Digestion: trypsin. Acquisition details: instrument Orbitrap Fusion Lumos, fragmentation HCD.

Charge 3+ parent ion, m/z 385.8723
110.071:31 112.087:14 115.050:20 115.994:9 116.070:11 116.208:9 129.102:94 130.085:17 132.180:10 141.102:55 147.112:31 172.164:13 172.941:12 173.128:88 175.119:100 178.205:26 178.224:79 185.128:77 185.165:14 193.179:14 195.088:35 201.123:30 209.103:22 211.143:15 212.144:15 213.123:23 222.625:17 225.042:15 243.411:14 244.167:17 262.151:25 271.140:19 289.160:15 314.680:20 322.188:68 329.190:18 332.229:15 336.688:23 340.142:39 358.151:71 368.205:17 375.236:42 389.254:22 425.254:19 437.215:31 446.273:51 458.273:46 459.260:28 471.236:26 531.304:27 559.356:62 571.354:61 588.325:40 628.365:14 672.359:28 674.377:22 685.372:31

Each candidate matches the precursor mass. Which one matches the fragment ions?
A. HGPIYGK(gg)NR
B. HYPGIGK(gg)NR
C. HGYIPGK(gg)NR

Answer: C
Matching the b and y ions to the spectrum gives 5 for A, 4 for B and 8 for C.

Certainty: confident, 99%
Assignments:
ion	m/z
y1	175.119
y2	289.160
y3	531.304
y4	588.325
y5	685.372
b2	195.088
b3	358.151
b4	471.236
b3-H2O	340.142
Imm-H	110.071
Imm-R-NH3	112.087